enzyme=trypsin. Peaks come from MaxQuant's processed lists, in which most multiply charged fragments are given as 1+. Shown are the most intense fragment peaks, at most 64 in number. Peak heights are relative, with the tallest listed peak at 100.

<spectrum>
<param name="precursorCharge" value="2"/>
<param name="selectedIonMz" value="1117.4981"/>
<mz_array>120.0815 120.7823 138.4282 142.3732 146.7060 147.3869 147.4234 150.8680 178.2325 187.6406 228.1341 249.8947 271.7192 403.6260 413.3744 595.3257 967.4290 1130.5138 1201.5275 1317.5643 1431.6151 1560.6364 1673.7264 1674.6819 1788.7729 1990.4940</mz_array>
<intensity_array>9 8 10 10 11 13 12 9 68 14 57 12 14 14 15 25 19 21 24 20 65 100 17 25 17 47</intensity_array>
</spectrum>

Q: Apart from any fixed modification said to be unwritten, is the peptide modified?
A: None to report.

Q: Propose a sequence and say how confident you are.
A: LNFADIEDDAYQEDLGYSR, 0.99

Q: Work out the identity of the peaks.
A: y5 = 595.3257; y8 = 967.4290; y9 = 1130.5138; y10 = 1201.5275; y12 = 1431.6151; y13 = 1560.6364; y14 = 1673.7264; y15 = 1788.7729; b2 = 228.1341; imm. F = 120.0815